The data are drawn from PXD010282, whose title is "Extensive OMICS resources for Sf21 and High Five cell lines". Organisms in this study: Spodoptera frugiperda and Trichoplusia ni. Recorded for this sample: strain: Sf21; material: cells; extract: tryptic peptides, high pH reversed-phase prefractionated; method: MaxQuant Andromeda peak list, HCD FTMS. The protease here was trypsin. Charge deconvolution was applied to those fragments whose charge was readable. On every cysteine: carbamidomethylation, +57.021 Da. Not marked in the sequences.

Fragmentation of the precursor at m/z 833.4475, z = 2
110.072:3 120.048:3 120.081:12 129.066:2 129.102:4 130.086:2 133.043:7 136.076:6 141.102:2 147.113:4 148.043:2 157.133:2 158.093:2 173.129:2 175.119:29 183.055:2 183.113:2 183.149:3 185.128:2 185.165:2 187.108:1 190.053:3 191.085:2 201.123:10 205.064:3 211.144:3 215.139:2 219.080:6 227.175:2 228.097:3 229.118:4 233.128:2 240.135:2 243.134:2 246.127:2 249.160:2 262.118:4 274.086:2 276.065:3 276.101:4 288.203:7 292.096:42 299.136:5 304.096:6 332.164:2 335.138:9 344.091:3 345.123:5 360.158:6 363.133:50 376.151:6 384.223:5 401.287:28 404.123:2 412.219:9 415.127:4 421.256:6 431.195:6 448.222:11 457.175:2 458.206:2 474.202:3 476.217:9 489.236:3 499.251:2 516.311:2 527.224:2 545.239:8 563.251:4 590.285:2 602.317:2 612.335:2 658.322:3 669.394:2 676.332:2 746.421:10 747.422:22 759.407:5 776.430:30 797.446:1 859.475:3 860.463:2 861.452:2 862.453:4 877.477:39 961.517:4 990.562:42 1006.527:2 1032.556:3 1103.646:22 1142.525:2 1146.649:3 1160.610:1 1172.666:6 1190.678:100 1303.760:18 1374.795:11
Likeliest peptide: SGM(+15.99)AISLITPYDILR, probability 0.99
Formula: C74H124N18O23S | Calculated monoisotopic mass: 1664.8807 Da | Precursor mass error: -0.2 ppm | Intensity explained: 77%
Fragment ions: {"imm(Y)": 136.076, "internal-AI-CO": 157.133, "y1-NH3": 158.093, "internal-IS-CO": 173.129, "y1": 175.119, "internal-IS-H2O": 183.113, "internal-AI": 185.128, "internal-M(+15.99)A-CO": 191.085, "internal-IS": 201.123, "internal-GM(+15.99)": 205.064, "internal-IT": 215.139, "internal-M(+15.99)A": 219.080, "internal-LI": 227.175, "b3-CH4SO": 228.097, "internal-DI": 229.118, "b3-H2O": 274.086, "internal-GM(+15.99)A": 276.101, "y2": 288.203, "b3": 292.096, "b4-CH4SO": 299.136, "internal-M(+15.99)AI": 332.164, "a4": 335.138, "b4-H2O": 345.123, "b4": 363.133, "internal-PYD": 376.151, "y3": 401.287, "b5-CH4SO": 412.219, "a5": 448.222, "b5-H2O": 458.206, "b5": 476.217, "internal-PYDI": 489.236, "b6-CH4SO": 499.251, "y4": 516.311, "b6-H2O": 545.239, "b6": 563.251, "internal-PYDIL": 602.317, "b7-CH4SO": 612.335, "b7-H2O": 658.322, "b7": 676.332, "y6-NH3": 759.407, "y6": 776.430, "y7-H2O": 859.475, "y7": 877.477, "y8": 990.562, "y9": 1103.646, "y10-H2O": 1172.666, "y10": 1190.678, "y11": 1303.760, "y12": 1374.795}